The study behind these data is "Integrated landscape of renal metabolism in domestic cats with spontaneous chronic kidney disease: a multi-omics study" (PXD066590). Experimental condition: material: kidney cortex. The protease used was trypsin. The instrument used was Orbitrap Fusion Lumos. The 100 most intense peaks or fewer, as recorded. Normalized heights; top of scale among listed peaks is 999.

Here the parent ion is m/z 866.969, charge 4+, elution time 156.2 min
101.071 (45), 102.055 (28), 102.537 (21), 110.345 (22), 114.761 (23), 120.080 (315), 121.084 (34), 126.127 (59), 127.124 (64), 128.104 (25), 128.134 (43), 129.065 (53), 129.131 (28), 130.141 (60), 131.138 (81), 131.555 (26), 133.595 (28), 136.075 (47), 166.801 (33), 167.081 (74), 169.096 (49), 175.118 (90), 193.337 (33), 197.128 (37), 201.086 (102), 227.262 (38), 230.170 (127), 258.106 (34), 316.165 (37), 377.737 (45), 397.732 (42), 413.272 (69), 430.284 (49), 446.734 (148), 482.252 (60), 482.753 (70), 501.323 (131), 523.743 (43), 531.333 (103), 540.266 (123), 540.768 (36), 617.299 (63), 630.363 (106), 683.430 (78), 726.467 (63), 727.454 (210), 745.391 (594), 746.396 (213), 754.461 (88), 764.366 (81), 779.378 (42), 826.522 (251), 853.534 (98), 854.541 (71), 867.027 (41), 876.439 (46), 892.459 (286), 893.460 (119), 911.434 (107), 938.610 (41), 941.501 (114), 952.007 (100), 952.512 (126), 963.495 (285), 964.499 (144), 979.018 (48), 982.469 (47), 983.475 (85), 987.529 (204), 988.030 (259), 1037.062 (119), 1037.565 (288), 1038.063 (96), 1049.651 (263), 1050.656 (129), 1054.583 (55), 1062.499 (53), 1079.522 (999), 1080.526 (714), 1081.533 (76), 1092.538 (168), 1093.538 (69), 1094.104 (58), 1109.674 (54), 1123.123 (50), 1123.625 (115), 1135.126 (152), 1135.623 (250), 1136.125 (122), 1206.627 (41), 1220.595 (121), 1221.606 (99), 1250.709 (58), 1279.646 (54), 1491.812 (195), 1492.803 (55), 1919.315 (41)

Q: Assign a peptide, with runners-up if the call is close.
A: [TMT6plex]-SLAEDFAEQPIK[TMT6plex]DAVITVPAFFNQAER, 99%

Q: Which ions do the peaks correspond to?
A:
mz,ion
101.071,immonium Q
102.055,immonium E
120.080,immonium F
121.084,immonium F 13C
126.127,reporter ion
127.124,reporter ion
128.134,reporter ion
129.131,reporter ion
130.141,reporter ion
131.138,reporter ion
169.096,int(PA)
175.118,y1
197.128,int(VP)
201.086,int(AE)
230.170,intact tag
258.106,int(EQ)
316.165,int(PAF)
413.272,int(VITV)
430.284,b2
501.323,b3
540.266,y9^2+
540.768,y9^2+ 13C
617.299,y5
630.363,b4
683.430,int(PIK[TMT6plex]D)
745.391,b5
746.396,b5 13C
754.461,int(PIK[TMT6plex]DA)
764.366,y6
853.534,int(PIK[TMT6plex]DAV)
854.541,int(PIK[TMT6plex]DAV) 13C
892.459,b6
893.460,b6 13C
911.434,y7
952.007,b13^2+
952.512,b13^2+ 13C
963.495,b7
964.499,b7 13C
979.018,b14-NH3^2+
982.469,y8
987.529,b14^2+
988.030,b14^2+ 13C
1037.062,b15^2+
1037.565,b15^2+ 13C
1038.063,b15^2+ 13C2
1062.499,y9-NH3
1079.522,y9
1080.526,y9 13C
1081.533,y9 13C2
1092.538,b8
1093.538,b8 13C
1123.123,y18^2+
1123.625,y18^2+ 13C
1135.126,b17-H2O^2+
1135.623,b17-NH3^2+
1136.125,b17-NH3^2+ 13C
1220.595,b9
1221.606,b9 13C
1279.646,y11

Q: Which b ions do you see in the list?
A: b2, b3, b4, b5, b6, b7, b8, b9, b13, b14 and b15.